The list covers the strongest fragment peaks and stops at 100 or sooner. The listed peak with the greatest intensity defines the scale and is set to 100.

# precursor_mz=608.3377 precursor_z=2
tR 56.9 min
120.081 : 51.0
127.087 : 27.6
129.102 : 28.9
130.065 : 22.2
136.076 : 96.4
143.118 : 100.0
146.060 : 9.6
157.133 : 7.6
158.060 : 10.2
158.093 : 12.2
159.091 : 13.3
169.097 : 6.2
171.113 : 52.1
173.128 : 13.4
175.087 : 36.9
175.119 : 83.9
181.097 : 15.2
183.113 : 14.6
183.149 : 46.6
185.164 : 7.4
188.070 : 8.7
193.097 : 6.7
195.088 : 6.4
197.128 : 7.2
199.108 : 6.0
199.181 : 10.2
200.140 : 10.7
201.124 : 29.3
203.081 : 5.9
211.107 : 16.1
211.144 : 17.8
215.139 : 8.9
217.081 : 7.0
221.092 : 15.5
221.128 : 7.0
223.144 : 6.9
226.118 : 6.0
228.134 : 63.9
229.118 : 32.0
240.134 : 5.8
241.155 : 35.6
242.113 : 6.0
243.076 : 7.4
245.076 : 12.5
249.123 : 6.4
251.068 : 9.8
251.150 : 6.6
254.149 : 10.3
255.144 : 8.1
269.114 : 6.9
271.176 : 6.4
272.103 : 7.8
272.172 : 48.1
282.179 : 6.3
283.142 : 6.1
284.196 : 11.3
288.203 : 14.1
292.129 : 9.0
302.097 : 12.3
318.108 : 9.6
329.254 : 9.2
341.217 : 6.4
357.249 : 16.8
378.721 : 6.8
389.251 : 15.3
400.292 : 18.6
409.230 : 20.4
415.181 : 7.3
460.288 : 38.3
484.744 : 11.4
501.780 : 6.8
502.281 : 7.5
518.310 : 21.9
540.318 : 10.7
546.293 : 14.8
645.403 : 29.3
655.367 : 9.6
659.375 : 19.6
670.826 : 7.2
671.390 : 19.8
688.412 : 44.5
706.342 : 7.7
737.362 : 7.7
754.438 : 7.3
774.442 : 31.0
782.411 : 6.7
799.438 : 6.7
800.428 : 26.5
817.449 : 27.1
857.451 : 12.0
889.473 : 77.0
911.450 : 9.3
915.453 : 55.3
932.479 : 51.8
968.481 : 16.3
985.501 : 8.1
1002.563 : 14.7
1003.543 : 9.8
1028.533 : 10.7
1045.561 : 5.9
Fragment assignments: a2 143.118 | y1-NH3 158.093 | b2 171.113 | y1 175.119 | y2-NH3 271.176 | b3 284.196 | y2 288.203 | internal DEG 302.097 | y3 389.251 | y7^2 409.230 | internal IDEG 415.181 | y4 460.288 | y6-NH3 671.390 | y6 688.412 | y7-H2O 799.438 | y7-NH3 800.428 | y7 817.449 | b9-NH3 911.450 | y8-NH3 915.453 | y8 932.479 | y9-NH3 1028.533 | y9 1045.561
Best match: GLIDEGK[Carbamyl]ATLR
Match probability: 0.90
Could also be: none
Mass error: -0.9 ppm
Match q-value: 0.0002
Neutral mass: 1214.661 Da
Stretches of unproven order: G1-L2, G6-K7

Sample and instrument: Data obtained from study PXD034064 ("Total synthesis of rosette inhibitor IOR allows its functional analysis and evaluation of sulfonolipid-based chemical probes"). Enzyme: trypsin.